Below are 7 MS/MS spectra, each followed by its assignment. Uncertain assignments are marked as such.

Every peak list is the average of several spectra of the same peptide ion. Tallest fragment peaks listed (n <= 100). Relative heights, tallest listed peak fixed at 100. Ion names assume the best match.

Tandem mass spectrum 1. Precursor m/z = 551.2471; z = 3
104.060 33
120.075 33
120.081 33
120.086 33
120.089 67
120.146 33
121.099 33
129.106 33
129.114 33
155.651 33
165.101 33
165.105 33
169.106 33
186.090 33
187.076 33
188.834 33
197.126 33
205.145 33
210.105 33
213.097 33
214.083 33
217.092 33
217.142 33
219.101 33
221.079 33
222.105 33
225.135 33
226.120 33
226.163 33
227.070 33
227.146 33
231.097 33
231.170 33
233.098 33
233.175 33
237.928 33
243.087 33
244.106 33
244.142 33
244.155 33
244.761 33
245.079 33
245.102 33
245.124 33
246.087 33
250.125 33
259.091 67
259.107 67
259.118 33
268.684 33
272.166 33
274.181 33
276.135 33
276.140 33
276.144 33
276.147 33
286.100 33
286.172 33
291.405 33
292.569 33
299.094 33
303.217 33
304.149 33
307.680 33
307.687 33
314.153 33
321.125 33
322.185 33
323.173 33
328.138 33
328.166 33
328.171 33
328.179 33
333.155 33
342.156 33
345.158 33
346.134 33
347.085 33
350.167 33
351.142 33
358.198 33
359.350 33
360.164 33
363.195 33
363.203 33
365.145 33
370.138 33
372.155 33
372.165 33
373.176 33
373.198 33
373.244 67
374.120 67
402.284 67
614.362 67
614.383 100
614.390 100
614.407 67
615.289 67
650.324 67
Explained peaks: imm(F) at 120.081, imm(R) at 129.114, a2 at 231.097, b2 at 259.091, y2 at 303.217, y5++ at 307.687, y6++ at 373.198, y3 at 402.284, y5 at 614.362, y10-NH3++ at 615.289
Best candidate: EEFQDEEMPDVRK
Chance of being right: 0.90
Monoisotopic mass: 1650.7196 Da

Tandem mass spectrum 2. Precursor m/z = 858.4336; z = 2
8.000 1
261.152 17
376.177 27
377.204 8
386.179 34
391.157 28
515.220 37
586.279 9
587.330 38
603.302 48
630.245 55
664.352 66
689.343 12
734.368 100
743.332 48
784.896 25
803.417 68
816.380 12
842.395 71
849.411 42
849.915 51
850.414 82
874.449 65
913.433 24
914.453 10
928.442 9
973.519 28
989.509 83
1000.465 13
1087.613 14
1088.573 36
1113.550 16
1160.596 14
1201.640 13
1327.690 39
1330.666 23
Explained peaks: y2 at 261.152, y3 at 376.177, b3 at 386.179, b4 at 515.220, y5-NH3 at 586.279, y5 at 603.302, b5 at 630.245, y13++ at 734.368, b6 at 743.332, y14++ at 784.896, y7 at 803.417, b7 at 842.395, p-H2O++ at 849.411, p-NH3++ at 849.915, p-NH3++ iso1 at 850.414, y8 at 874.449, b8 at 913.433, y9 at 973.519, b9 at 1000.465, b10 at 1113.550, y11 at 1201.640, y12 at 1330.666
Best candidate: FTHEDLVASLNLN[Deamidated]NK
Chance of being right: 0.65
Competing matches: FTHEDLVASLNLNN[Deamidated]K [0.30]
The site of the modification is ambiguous.

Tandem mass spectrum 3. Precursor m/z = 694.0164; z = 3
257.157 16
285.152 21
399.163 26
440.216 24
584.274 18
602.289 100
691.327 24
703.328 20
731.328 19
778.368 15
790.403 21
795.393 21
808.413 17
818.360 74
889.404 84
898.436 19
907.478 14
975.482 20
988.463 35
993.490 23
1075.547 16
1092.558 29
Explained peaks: a3 at 257.157, b3 at 285.152, int PWD at 399.163, int PLND at 440.216, y5-H2O at 584.274, y5 at 602.289, y6 at 731.328, b8-NH3 at 778.368, b8 at 795.393, y7 at 818.360, y8 at 889.404, y17++ at 898.436, b10-H2O at 975.482, y9 at 988.463, b10 at 993.490, b11 at 1092.558
Best candidate: GNLPLNDAPTVVASEPWDGK
Chance of being right: 0.90
Monoisotopic mass: 2079.0273 Da

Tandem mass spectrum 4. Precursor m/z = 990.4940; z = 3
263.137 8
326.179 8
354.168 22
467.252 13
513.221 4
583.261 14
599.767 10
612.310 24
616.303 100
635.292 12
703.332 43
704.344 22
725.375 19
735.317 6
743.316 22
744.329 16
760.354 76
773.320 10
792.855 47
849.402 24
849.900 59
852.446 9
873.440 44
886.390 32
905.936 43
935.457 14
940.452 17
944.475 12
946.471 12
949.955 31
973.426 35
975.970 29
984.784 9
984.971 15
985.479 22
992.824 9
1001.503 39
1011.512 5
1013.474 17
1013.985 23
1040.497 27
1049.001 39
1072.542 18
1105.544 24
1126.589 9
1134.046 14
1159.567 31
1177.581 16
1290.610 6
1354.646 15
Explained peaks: y2 at 263.137, int PQQ at 354.168, int PQQL at 467.252, int PGAASE at 513.221, b12++ at 599.767, y5 at 616.303, b13++ at 635.292, y6 at 703.332, y6 iso1 at 704.344, b15++ at 743.316, y7 at 760.354, b7 at 773.320, b16++ at 792.855, b17++ at 849.402, y8 at 873.440, b8 at 886.390, b18++ at 905.936, b19-H2O++ at 940.452, y9 at 944.475, b9 at 973.426, b20-H2O++ at 975.970, p-NH3+++ at 984.784, b20++ at 984.971, b20++ iso1 at 985.479, y10 at 1001.503, b21++ at 1013.474, b21++ iso1 at 1013.985, b22-NH3++ at 1040.497, b22++ at 1049.001, y11 at 1072.542, b23++ at 1105.544, b24++ at 1134.046, y12 at 1159.567, b25++ at 1177.581
Best candidate: GNTHEAYLSPGAASEVILSAGALGSPQQLM
Chance of being right: 0.99
Monoisotopic mass: 2968.4600 Da

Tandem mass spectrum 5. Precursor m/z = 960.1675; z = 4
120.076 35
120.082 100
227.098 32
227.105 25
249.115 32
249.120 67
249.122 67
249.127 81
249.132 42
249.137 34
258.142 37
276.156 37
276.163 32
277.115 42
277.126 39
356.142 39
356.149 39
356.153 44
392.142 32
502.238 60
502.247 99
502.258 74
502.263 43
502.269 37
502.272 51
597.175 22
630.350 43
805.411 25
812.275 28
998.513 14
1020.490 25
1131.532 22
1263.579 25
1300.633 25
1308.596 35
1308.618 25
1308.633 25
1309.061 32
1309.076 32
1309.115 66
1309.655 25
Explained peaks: imm(F) at 120.082, a2 at 249.122, y2-H2O at 258.142, y2 at 276.156, b2 at 277.115, int PEE at 356.142, b3 at 392.142, y8-NH3++ at 502.238, y4 at 502.247, y5 at 630.350, y8 at 1020.490, y10 at 1263.579, y22++ at 1308.596
Best candidate: FEDTDNNDATVPEEPNKQDASEQENFNEKPEEK
Chance of being right: 0.90
Monoisotopic mass: 3836.6409 Da

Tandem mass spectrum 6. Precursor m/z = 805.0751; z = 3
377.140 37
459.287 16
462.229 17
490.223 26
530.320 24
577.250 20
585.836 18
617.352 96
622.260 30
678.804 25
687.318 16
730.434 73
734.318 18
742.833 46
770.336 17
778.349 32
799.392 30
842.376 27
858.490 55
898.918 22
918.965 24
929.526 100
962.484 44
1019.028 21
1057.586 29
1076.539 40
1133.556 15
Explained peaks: b3 at 377.140, y4 at 459.287, a4 at 462.229, b4 at 490.223, y5 at 530.320, b5 at 577.250, y11++ at 585.836, y6 at 617.352, b11++ at 622.260, b12++ at 678.804, y7 at 730.434, b13-NH3++ at 734.318, b13++ at 742.833, b14++ at 778.349, p-NH3+++ at 799.392, b15++ at 842.376, y8 at 858.490, b16++ at 898.918, y17++ at 918.965, y9 at 929.526, y18++ at 962.484, y19++ at 1019.028, y10 at 1057.586, y20++ at 1076.539, y21++ at 1133.556
Best candidate: FNDLSTN[Deamidated]HNAQLQAQISALQAK
Chance of being right: 0.40
Competing matches: FNDLSTNHN[Deamidated]AQLQAQISALQAK [0.40]; FNDLSTNHNAQ[Deamidated]LQAQISALQAK [0.15]
The site of the modification is ambiguous.

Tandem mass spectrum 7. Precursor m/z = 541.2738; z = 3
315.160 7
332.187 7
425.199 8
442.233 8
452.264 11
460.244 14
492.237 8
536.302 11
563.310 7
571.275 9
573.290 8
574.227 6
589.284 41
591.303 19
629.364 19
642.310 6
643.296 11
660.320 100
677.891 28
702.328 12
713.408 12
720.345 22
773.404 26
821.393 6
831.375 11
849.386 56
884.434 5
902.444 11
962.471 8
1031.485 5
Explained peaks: y3-NH3 at 315.160, y3 at 332.187, b7++ at 425.199, y4-H2O at 442.233, y4 at 460.244, b4 at 492.237, a5 at 563.310, y5-H2O at 571.275, b5-H2O at 573.290, y5 at 589.284, b5 at 591.303, y6-H2O at 642.310, y6-NH3 at 643.296, y6 at 660.320, b6-H2O at 702.328, b6 at 720.345, y7 at 773.404, a7 at 821.393, b7-H2O at 831.375, b7 at 849.386, y8-H2O at 884.434, y8 at 902.444, b8 at 962.471, y9 at 1031.485
Best candidate: FKDTVEEIAEQQGK
Chance of being right: 0.99
Monoisotopic mass: 1620.7995 Da

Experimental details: The sample was obtained from Zea mays. These are CID spectra.